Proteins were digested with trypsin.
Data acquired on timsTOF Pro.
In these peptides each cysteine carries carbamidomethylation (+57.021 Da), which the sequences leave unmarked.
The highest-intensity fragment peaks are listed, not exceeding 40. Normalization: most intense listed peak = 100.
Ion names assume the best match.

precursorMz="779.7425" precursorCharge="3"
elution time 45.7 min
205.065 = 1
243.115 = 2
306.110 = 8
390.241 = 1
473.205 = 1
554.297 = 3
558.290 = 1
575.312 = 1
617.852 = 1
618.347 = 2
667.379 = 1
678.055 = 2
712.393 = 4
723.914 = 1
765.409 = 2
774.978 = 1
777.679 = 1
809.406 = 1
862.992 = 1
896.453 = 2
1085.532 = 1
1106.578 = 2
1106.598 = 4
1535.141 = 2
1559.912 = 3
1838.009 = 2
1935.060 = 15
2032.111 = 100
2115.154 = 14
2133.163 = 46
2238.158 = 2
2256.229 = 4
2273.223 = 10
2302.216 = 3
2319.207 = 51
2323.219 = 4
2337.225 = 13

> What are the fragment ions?
575.312 y(5), 809.406 y(7), 896.453 y(8), 1106.578 y(10), 617.852 y(11) 2+, 667.379 y(12) 2+, 723.914 y(13) 2+, 1559.912 y(14), 1838.009 y(16), 1935.060 y(17), 2032.111 y(18), 2133.163 y(19), 205.065 b(2), 306.110 b(3), 558.290 y(5)-NH3, 2115.154 y(19)-H2O, 1085.532 b(10)-H2O, 712.393 b(13)-H2O 2+, 2337.225 p, 390.241 int(YLL), 473.205 int(PPDY)

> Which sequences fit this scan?
1. GM[Oxidation]TPPDYLLVKPLSSFAESLR [0.99]

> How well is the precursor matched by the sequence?
The calculated value is m/z 779.7435, and the resulting error is -1.3 ppm.

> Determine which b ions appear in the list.
b2 and b3.

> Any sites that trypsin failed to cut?
None present.